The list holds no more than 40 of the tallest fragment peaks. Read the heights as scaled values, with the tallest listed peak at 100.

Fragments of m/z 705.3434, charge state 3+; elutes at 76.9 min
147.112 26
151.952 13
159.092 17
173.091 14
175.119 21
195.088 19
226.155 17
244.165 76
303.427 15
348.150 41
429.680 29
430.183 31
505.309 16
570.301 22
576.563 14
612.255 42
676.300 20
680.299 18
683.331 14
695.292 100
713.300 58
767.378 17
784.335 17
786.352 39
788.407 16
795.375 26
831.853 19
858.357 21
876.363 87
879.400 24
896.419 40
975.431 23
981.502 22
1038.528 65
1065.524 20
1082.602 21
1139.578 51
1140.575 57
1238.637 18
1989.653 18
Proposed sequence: HGMTNATYVTGTAEHWLPK
Match probability: 99%
Runners-up: none found
Formula: C94H140N26O28S; Monoisotopic mass: 2113.0051 Da; Intensity explained: 73%; Bond coverage: 11 of 18; Protein: RNA methyltransferase (BATR1942_01625, A0ABM5LU84)
Marked peaks: 147.112 [y1], 244.165 [y2], 981.502 [y8], 1038.528 [y9], 1139.578 [y10], 570.301 [y10++], 1238.637 [y11], 195.088 [b2], 612.255 [b6], 713.300 [b7], 876.363 [b8], 975.431 [b9], 786.352 [b15++], 879.400 [b16++], 226.155 [y2-H2O], 695.292 [b7-H2O], 348.150 [b7-H2O++], 858.357 [b8-H2O], 429.680 [b8-H2O++], 173.091 [int(AT)], 159.092 [imm. W], 430.183 [b8-H2O++ isotope], 1140.575 [y10 isotope]

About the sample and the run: The sample was obtained from Bacillus atrophaeus ATCC 9372. The sample: strain: ATCC 9372; material: spores; extract: SDS-PAGE single band, trypsin digest. The protein sample was treated with trypsin for digestion. Run on Q Exactive HF.